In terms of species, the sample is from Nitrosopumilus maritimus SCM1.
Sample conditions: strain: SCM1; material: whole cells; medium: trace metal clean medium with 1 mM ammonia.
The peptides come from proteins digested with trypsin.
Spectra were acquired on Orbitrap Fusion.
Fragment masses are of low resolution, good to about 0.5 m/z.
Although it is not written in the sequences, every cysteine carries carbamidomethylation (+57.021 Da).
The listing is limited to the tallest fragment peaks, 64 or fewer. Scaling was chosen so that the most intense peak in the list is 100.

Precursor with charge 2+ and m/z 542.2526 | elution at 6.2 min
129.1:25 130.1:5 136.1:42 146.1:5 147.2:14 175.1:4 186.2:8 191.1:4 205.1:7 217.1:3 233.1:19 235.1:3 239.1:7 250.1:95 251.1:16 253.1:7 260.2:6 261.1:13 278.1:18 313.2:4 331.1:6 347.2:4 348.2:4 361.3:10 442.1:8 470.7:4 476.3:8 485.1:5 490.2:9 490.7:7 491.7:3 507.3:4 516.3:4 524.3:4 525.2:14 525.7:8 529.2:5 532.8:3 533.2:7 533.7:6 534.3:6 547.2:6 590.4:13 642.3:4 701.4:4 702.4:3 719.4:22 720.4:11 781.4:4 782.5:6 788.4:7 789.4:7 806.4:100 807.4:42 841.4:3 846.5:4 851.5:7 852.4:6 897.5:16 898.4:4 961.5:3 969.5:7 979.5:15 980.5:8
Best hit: NYSENDTIK
Estimated probability: 99%
Elemental formula: C45H70N12O19
Theoretical neutral mass: 1082.4880 Da
Mass error: +2.4 ppm
Matched intensity: 60%
Bonds covered: 6 of 8
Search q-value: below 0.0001
Organism: Nitrosopumilus maritimus
Ion assignments: 147.2 -> y1 +K, 361.3 -> y3 +TI, 590.4 -> y5 +ND, 719.4 -> y6 +E, 806.4 -> y7 +S, 969.5 -> y8 +Y, 278.1 -> b2 +NY, 129.1 -> y1-H2O, 701.4 -> y6-H2O, 788.4 -> y7-H2O, 261.1 -> b2-NH3, 347.2 -> b3-H2O, 348.2 -> b3-NH3, 250.1 -> a2, 533.2 -> parent-H2O++, 136.1 -> Imm-Y, 720.4 -> y6 isotope, 807.4 -> y7 isotope